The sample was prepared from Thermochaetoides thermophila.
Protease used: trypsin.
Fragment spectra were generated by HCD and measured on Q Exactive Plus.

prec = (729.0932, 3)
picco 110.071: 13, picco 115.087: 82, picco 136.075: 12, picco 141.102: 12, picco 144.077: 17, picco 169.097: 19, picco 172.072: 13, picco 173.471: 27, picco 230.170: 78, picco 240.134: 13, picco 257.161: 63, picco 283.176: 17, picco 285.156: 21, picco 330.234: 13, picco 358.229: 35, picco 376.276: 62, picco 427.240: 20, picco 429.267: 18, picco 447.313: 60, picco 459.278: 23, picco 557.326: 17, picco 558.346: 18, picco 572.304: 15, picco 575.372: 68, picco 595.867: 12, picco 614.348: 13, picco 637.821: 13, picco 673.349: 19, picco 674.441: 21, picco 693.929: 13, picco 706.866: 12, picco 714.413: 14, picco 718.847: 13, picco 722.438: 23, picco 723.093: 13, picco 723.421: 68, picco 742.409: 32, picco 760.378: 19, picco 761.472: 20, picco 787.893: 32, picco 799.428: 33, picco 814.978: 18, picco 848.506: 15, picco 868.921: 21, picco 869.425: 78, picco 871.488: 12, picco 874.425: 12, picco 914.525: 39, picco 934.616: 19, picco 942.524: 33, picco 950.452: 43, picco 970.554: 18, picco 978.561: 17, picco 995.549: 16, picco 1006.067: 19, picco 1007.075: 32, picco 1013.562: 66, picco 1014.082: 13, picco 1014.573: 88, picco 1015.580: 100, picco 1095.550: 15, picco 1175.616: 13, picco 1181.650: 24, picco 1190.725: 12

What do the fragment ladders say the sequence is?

The precursor appears at m/z 729.0932 with charge 3+; its neutral mass is 2184.258 Da.

y series (read from the C-terminus; start 19.018, water plus a proton):
y1 376.276: +357.258 = K(+229.16)
y ion 934.616: +558.340 = residues not identified by this step
y ion 1190.725: +256.109 = tentatively Q + Q
Beyond the last y ion, up to the whole peptide (MH+): 994.54 = residues not identified by this step

b series (read from the N-terminus; start 1.007, a proton):
b1 358.229: +357.222 = Q with the terminal +229.16
b2 429.267: +71.038 = A
b3 557.326: +128.059 = Q
b4 614.348: +57.022 = G
b5 742.409: +128.061 = Q
b6 799.428: +57.019 = G
b8 995.549: +196.121 = a gap that could be P + V

That gives [TMT6plex]-QAQGQG[gap 196.121][gap 256.109][gap 558.340]K[TMT6plex]; these steps do not settle the rest.

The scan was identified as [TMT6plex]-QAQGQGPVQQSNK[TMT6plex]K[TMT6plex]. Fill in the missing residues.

196.121 = PV (calculated 196.121)
256.109 = QQ (calculated 256.117)
558.340 = SNK[TMT6plex] (calculated 558.333)
Total: 2184.258 Da calculated, 2184.258 Da from the precursor.

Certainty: high, 99%
Interpreted peaks:
| m/z | ion |
|---|---|
| 230.170 | intact tag |
| 330.234 | a1 |
| 358.229 | b1 |
| 376.276 | y1 |
| 429.267 | b2 |
| 557.326 | b3 |
| 595.867 | y6²⁺ |
| 614.348 | b4 |
| 693.929 | y8²⁺ |
| 714.413 | a5 |
| 722.438 | y9²⁺ |
| 723.093 | p-H2O³⁺ |
| 723.421 | p-NH3³⁺ |
| 742.409 | b5 |
| 799.428 | b6 |
| 814.978 | y11²⁺ |
| 914.525 | y13²⁺ |
| 934.616 | y4 |
| 995.549 | b8 |
| 1190.725 | y6 |